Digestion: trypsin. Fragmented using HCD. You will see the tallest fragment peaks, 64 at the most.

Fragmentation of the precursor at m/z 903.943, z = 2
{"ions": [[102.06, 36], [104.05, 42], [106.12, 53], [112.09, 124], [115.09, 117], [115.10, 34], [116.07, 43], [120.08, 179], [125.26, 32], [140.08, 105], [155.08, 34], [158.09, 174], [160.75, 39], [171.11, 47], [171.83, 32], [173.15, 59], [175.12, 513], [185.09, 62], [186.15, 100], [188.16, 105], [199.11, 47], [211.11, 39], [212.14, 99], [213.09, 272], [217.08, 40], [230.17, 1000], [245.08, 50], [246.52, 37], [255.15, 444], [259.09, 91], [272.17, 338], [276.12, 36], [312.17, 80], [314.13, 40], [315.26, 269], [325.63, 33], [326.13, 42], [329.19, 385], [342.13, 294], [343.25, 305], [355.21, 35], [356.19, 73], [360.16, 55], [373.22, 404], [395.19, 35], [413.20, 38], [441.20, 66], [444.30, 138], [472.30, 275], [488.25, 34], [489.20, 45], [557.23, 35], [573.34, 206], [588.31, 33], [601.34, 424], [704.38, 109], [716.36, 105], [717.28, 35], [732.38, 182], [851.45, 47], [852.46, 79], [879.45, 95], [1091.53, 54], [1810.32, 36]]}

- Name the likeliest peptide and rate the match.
  (tmt)-LEEMFPDEVDTPR (almost certain, 99%)

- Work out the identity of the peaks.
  [(230.17, "tag ion"), (175.12, "y1"), (255.15, "y2-NH3"), (601.34, "b3"), (373.22, "y3"), (272.17, "y2"), (343.25, "b1"), (342.13, "int PDE"), (472.30, "b2"), (213.09, "int PD"), (315.26, "a1"), (573.34, "a3"), (732.38, "b4"), (120.08, "F immonium"), (158.09, "y1-NH3"), (444.30, "a2"), (112.09, "R-NH3 immonium"), (704.38, "a4"), (716.36, "y6"), (879.45, "b5"), (259.09, "int EE"), (356.19, "y3-NH3"), (441.20, "int PDEV"), (185.09, "int PD-CO"), (360.16, "int FPD"), (1091.53, "b7"), (245.08, "int DE"), (171.11, "int TP-CO"), (851.45, "a5"), (199.11, "int TP"), (489.20, "int FPDE"), (104.05, "M immonium"), (314.13, "int DTP"), (217.08, "int DT"), (413.20, "int VDTP"), (102.06, "E immonium"), (355.21, "y3-H2O"), (488.25, "y4")]